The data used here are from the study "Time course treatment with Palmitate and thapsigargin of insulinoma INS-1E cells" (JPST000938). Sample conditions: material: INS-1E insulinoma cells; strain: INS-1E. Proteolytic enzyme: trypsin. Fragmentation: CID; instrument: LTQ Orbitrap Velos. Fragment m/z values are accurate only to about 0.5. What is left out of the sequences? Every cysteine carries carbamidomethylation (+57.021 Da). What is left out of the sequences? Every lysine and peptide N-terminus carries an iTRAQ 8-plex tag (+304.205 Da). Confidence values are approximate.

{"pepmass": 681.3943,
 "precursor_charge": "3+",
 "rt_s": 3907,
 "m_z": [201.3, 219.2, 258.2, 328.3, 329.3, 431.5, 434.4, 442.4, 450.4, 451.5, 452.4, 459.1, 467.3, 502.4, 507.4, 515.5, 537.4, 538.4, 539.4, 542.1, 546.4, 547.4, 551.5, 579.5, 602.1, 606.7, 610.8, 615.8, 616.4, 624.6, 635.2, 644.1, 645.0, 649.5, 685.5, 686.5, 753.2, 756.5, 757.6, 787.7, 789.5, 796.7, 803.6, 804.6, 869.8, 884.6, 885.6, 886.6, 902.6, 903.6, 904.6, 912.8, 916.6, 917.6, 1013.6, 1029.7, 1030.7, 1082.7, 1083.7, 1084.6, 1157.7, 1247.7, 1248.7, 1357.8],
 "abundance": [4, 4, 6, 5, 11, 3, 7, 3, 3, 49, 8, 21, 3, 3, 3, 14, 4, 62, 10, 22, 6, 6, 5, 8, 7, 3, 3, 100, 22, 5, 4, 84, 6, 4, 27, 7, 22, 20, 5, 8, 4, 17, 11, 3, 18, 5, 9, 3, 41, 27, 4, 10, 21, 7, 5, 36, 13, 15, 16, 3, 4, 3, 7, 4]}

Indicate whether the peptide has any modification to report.
Modifications to report: none.

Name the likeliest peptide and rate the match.
ELQQLLQEAFSK
ID confidence: 0.99

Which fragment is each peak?
451.5: y1 | 538.4: y2 | 685.5: y3 | 756.5: y4 | 885.6: y5 | 1013.6: y6 | 507.4: y6++ | 547.4: b2 | 803.6: b4 | 916.6: b5 | 459.1: b5++ | 1029.7: b6 | 515.5: b6++ | 1157.7: b7 | 579.5: b7++ | 644.1: b8++ | 1357.8: b9 | 753.2: b10++ | 787.7: b11-H2O++ | 796.7: b11++ or y11-NH3++ | 452.4: y1 iso1 | 539.4: y2 iso1 | 686.5: y3 iso1 | 757.6: y4 iso1 | 804.6: b4 iso1 | 886.6: y5 iso1 | 917.6: b5 iso1 | 1030.7: b6 iso1